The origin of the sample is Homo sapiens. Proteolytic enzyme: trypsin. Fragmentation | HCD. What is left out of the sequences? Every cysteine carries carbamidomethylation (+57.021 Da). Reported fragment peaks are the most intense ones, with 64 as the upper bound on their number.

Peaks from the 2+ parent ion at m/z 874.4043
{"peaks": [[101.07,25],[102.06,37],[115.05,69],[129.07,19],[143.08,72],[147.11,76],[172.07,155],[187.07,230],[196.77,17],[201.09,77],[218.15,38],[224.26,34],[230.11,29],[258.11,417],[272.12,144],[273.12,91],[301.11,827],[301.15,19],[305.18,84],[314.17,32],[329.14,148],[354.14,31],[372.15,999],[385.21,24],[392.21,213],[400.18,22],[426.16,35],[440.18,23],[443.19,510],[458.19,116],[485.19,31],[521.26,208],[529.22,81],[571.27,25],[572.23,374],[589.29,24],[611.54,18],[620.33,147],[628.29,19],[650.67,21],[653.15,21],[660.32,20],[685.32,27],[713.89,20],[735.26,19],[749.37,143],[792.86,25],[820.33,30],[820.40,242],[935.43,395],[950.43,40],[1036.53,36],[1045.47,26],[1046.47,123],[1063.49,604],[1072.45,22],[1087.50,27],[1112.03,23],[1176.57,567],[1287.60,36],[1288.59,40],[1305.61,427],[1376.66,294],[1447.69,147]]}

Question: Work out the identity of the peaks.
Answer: 101.07 is imm. Q | 102.06 is imm. E | 115.05 is b1 | 143.08 is internal AA | 147.11 is y1 | 172.07 is b2 | 187.07 is internal GE | 201.09 is internal EA | 218.15 is y2 | 258.11 is internal GEA | 272.12 is internal EAA | 273.12 is a3 | 301.11 is b3 | 305.18 is y3 | 314.17 is internal AEL | 329.14 is internal GEAA | 354.14 is b4-H2O | 372.15 is b4 | 385.21 is internal AAEL | 392.21 is y4 | 443.19 is b5 | 521.26 is y5 | 572.23 is b6 | 620.33 is y6 | 685.32 is b7 | 749.37 is y7 | 820.40 is y8 | 935.43 is y9 | 1046.47 is y10-NH3 | 1063.49 is y10 | 1176.57 is y11 | 1287.60 is y12-H2O | 1288.59 is y12-NH3 | 1305.61 is y12 | 1376.66 is y13 | 1447.69 is y14

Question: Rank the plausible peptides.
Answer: (+43.01)-AGEAAELQDAEVESSAK (confidence 99%)

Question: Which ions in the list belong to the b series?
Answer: b1, b2, b3, b4, b5, b6 and b7.

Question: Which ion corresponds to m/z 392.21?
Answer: The ion y4 accounts for m/z 392.21: the last 4 residues (SSAK), charge 1+.

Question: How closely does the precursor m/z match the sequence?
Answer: From the calculated m/z, 874.4027, an error of +1.9 ppm follows.

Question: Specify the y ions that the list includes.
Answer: y1, y2, y3, y4, y5, y6, y7, y8, y9, y10, y11, y12, y13 and y14.